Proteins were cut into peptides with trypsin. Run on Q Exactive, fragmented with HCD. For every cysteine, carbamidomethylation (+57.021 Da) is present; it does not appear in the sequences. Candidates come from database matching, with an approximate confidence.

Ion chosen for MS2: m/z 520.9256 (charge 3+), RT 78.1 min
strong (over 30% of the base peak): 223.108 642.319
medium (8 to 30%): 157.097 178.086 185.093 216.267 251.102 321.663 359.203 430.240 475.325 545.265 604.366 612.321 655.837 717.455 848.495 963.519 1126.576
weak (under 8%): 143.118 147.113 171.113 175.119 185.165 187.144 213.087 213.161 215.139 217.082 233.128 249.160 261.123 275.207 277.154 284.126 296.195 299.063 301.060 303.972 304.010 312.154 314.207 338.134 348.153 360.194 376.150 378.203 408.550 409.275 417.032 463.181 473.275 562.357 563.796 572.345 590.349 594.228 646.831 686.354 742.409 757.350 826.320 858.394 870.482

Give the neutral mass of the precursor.
1559.755 Da, obtained as 3 × (m/z − 1.00728).

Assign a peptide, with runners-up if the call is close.
SYSPYDMLESIKK [high]

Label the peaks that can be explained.
ion	m/z
a2	223.108
y11^2+	655.837
y10^2+	612.321
y8	963.519
b2	251.102
y9	1126.576
internal-SP-28	157.097
y5	604.366
y7	848.495
y4	475.325
internal-SP	185.093
y6	717.455
internal-PYD	376.150
y1	147.113
internal-PY-28	233.128
internal-SPYD	463.181
y2	275.207
b3	338.134
y11-18^2+	646.831
y10^3+	408.550
internal-PY	261.123
internal-YSP	348.153
y9^2+	563.796
internal-ES	217.082